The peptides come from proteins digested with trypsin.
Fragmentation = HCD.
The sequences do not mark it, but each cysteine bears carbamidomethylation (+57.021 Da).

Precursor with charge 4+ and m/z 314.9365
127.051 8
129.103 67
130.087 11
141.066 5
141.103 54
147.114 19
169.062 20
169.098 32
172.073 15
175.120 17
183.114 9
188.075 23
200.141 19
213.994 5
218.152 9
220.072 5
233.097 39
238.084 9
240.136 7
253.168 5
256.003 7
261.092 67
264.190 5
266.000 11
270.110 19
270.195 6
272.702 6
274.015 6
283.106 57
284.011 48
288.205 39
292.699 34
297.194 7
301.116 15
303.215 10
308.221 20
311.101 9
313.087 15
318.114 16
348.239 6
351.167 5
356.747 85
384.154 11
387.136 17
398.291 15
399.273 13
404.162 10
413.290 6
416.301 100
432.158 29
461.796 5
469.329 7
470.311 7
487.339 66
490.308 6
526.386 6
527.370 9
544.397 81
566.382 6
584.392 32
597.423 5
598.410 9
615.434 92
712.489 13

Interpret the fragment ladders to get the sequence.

The precursor has m/z 314.9365 and charge 4+, which gives a neutral mass of 1255.717 Da.

y ions, from the C-terminus, starting at water plus a proton (19.018):
y1 147.114: +128.096 = K
y2 303.215: +156.101 = R
y3 416.301: +113.086 = L/I
y4 544.397: +128.096 = K
y5 615.434: +71.037 = A
y6 712.489: +97.055 = P
Delta (MH+ - last y): 544.24 = a gap, left open

b ladder, read from the N-terminal end, beginning with a proton (1.007):
b2 261.092: +260.085 = possibly E + M
b3 318.114: +57.022 = G
b4 432.158: +114.044 = N

From b 432.158, y 712.489 and the neutral mass: 113.08 = L/I

These steps get as far as {260.085}GNLPAKLRK, leaving the gaps open. Mass does not tell L from I, so L stands for either.

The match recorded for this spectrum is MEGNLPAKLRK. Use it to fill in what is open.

The gap of 260.085 is ME, calculated 260.083.
The peptide's calculated mass is 1255.707 Da.

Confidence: 99%
Assigned peaks: 129.103 = y1-H2O, 130.087 = y1-NH3, 141.103 = int(PA-CO), 147.114 = y1, 169.098 = int(PA), 172.073 = int(GN), 200.141 = y3-NH3++, 233.097 = a2, 261.092 = b2, 264.190 = y4-NH3++, 270.195 = int(LR), 272.702 = y4++, 283.106 = int(EGN-H2O), 297.194 = int(PAK), 301.116 = int(EGN), 303.215 = y2, 308.221 = y5++, 318.114 = b3, 356.747 = y6++, 398.291 = y3-H2O, 399.273 = y3-NH3, 404.162 = a4, 413.290 = y7++, 416.301 = y3, 432.158 = b4, 461.796 = y8-NH3++, 469.329 = int(AKLR), 470.311 = y8++, 490.308 = y9-NH3++, 526.386 = y4-H2O, 527.370 = y4-NH3, 544.397 = y4, 566.382 = int(PAKLR), 598.410 = y5-NH3, 615.434 = y5, 712.489 = y6